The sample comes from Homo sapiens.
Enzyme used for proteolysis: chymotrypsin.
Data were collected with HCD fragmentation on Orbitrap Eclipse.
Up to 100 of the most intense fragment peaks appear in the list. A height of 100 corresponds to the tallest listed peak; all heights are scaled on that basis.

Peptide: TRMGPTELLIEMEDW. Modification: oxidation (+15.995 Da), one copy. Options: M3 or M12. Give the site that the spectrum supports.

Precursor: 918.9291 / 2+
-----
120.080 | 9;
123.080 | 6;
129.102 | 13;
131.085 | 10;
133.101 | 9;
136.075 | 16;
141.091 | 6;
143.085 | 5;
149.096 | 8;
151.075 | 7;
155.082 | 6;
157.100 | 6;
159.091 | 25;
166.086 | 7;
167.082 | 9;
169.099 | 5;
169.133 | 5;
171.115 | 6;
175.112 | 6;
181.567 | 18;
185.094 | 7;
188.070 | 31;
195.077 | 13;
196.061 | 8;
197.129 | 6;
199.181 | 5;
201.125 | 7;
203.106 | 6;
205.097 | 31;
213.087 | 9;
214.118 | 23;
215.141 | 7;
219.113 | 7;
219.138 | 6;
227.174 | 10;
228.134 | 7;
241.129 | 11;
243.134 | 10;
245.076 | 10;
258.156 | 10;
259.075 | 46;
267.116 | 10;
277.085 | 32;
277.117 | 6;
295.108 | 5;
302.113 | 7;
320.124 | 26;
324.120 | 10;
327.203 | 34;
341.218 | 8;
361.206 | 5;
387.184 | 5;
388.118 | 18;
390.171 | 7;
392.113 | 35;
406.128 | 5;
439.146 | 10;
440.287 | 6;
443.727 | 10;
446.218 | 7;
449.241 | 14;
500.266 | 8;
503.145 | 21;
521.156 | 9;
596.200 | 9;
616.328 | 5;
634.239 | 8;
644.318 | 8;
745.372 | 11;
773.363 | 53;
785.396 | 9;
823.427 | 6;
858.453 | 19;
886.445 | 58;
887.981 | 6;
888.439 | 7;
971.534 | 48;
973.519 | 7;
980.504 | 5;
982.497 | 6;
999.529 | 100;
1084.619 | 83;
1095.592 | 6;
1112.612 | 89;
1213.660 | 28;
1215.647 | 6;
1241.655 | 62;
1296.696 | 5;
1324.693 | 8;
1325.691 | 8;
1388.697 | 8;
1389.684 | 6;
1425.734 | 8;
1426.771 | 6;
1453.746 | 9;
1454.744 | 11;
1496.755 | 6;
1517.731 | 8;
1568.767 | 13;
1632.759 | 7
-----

Modified at M12: TRMGPTELLIEM(ox)EDW. The modification must be on M12, not on M3, to fit b9 at 999.529, b10 at 1112.612 and b11 at 1241.655.

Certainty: firm
Identified fragments:
y1 +W	205.097
y2 +D	320.124
y4 +M(ox)E	596.200
b2 +TR	258.156
b4 +MG	446.218
b6 +PT	644.318
b7 +E	773.363
b7++	387.184
b8 +L	886.445
b8++	443.727
b9 +L	999.529
b9++	500.266
b10 +I	1112.612
b11 +E	1241.655
b12 +M(ox)	1388.697
b13 +E	1517.731
b14 +D	1632.759
y2-H2O	302.113
b2-NH3	241.129
b9-NH3	982.497
b10-NH3	1095.592
b12-CH4SO	1324.693
b14-CH4SO	1568.767
a6	616.328
a8	858.453
a9	971.534
a10	1084.619
a11	1213.660
internal EM(ox)E-H2O	388.118
internal IEM(ox)	390.171
internal M(ox)ED	392.113
internal EM(ox)E	406.128
internal EM(ox)ED	521.156
immonium W	159.091
b12-CH4SO iso1	1325.691